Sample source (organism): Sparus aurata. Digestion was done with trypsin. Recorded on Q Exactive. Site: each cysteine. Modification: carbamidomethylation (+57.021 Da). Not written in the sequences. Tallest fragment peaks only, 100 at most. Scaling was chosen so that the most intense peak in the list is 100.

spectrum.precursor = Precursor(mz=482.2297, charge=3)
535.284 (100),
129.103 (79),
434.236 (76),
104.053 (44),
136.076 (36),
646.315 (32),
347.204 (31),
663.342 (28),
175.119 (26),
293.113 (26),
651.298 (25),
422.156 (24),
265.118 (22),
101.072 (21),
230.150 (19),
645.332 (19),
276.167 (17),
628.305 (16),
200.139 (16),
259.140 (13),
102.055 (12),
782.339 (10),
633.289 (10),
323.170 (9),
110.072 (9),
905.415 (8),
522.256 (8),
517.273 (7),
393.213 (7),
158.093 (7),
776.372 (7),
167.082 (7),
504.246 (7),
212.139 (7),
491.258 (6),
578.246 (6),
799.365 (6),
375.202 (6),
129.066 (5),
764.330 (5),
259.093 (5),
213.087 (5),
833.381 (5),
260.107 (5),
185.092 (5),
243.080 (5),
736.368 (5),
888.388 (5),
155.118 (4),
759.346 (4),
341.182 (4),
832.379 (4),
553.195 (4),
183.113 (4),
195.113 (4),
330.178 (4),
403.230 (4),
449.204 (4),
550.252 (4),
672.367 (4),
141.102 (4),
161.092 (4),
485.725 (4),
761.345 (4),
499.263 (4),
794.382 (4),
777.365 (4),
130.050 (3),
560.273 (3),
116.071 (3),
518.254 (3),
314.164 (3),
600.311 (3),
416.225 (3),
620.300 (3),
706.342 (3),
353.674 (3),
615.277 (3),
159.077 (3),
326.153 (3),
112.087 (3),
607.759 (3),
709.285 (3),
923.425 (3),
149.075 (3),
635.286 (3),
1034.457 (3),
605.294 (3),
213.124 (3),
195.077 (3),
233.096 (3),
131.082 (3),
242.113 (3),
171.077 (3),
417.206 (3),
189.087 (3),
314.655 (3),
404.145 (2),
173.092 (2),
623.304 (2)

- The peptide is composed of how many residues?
  It has 12 residues.

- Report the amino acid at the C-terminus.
  Arginine, i.e. R.

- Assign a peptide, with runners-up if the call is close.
  TKYEEMQTSATR
Certainty: very high

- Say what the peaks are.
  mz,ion
101.07,imm(Q)
102.06,imm(E)
104.05,imm(M)
112.09,imm(R-NH3)
131.08,SA-CO internal
136.08,imm(Y)
158.09,y1-NH3
159.08,SA internal
161.09,TS-CO internal
171.08,TS-H2O internal
173.09,AT internal
175.12,y1
189.09,TS internal
212.14,b2-H2O
213.12,b2-NH3
230.15,b2
259.09,EE internal
259.14,y2-NH3
260.11,MQ internal
265.12,YE-CO internal
276.17,y2
293.11,YE internal
323.17,y6-H2O^2+
326.15,b5^2+
330.18,y3-NH3
347.20,y3
375.20,b3-H2O
393.21,b3
404.15,YEE-H2O internal
416.23,y4-H2O
417.21,y4-NH3
422.16,YEE internal
434.24,y4
504.25,b4-H2O
517.27,y5-H2O
518.25,y5-NH3
522.26,b4
535.28,y5
550.25,KYEE internal
553.20,YEEM internal
623.30,a5
633.29,b5-H2O
645.33,y6-H2O
646.32,y6-NH3
651.30,b5
663.34,y6
764.33,b6-H2O
776.37,y7-H2O
782.34,b6
794.38,y7
905.42,y8-H2O
923.43,y8
1034.46,y9-H2O

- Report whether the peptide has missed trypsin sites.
  1; cleavage was missed after K2.

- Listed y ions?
  y1, y2, y3, y4, y5, y6, y7 and y8.

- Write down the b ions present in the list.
  b2, b3, b4, b5 and b6.

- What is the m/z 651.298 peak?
  What appears at m/z 651.298 is b5, namely the first 5 residues (TKYEE), charge 1+.